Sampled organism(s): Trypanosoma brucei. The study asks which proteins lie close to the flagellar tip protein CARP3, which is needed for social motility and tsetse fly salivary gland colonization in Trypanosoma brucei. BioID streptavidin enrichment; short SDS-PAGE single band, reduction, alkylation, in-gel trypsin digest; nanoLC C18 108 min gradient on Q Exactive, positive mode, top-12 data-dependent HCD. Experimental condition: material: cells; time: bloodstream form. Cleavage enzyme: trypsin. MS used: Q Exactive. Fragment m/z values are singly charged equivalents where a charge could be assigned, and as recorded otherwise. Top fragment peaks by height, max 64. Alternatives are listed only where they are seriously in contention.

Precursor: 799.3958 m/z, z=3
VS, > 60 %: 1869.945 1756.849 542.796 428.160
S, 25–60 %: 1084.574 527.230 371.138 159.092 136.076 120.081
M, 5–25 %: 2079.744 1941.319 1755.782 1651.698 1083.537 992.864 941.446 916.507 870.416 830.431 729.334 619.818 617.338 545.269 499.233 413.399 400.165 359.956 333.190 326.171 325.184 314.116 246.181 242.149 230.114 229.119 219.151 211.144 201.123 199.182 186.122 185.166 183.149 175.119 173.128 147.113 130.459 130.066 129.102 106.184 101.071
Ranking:
#1 C[+39.9949]IGGGVLSC[+57.0215]GLTHTAVC[+57.0215]PLDVVK	0.40
Precursor neutral mass: 2395.166 Da
Fragment assignments: 129.102: y1-H2O+, 147.113: y1+, 173.128: y3++, 183.149: internal-PL-CO, 201.123: internal-LS, 211.144: internal-PL, 229.119: internal-LD, 246.181: y2+, 314.116: b3+, 326.171: internal-PLD, 371.138: b4+, 400.165: a5+, 428.160: b5+, 499.233: a6+, 527.230: b6+, 542.796: y10-NH3++, 830.431: y7+, 870.416: y16-NH3++, 1084.574: y10-NH3+, 1756.849: y16+, 1869.945: y17+